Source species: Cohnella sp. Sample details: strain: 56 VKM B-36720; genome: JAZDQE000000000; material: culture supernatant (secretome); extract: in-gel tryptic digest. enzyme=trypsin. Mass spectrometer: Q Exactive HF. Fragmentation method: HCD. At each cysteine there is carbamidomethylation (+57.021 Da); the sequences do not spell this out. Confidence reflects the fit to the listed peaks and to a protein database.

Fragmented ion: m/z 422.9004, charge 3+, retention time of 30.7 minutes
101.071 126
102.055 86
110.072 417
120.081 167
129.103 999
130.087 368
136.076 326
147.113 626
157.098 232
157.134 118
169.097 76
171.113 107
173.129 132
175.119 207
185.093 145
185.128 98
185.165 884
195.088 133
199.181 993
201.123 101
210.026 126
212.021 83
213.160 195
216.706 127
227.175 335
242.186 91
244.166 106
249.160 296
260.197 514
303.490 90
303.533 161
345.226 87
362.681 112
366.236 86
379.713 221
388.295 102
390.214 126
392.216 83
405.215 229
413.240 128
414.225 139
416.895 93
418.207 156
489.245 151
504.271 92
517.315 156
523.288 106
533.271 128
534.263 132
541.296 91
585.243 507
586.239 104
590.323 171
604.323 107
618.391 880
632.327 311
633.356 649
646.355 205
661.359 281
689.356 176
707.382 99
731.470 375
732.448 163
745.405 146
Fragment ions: none
First choice: none found